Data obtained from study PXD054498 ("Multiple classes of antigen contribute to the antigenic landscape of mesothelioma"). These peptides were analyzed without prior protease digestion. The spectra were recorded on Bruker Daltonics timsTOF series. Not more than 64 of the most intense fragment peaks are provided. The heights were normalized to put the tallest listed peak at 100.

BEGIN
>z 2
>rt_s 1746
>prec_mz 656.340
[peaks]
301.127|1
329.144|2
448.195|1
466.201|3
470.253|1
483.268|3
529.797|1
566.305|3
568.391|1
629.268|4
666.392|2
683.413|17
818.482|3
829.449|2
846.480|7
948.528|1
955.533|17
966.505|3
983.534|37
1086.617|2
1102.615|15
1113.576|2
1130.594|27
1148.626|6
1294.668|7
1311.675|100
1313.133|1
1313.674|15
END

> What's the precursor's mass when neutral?
1310.665 Da, from (m/z − 1.00728) × 2.

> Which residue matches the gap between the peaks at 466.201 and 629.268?
For a gap of 163.067, the match is tyrosine (Y), with residue mass 163.063.

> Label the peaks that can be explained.
329.144 is y2+ +FY, 466.201 is y3+ +H, 629.268 is y4+ +Y, 568.391 is b5+, 683.413 is b6+ +D, 846.480 is b7+ +Y, 983.534 is b8+ +H, 1130.594 is b9+ +F, 448.195 is y3-H2O+, 666.392 is b6-NH3+, 829.449 is b7-NH3+, 966.505 is b8-NH3+, 483.268 is b8-H2O++, 1113.576 is b9-NH3+, 818.482 is a7+, 955.533 is a8+, 1102.615 is a9+, 1311.675 is p+

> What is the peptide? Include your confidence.
RIKLGDYHFY (almost certain, 99%)

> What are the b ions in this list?
b5, b6, b7, b8 and b9.

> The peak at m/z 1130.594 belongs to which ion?
Peak at m/z 1130.594, assigned b9+: the first 9 residues (RIKLGDYHF), charge 1+.

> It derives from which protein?
Protein sel-1 homolog 1 (SEL1L, Q9UBV2), residues 630 to 639.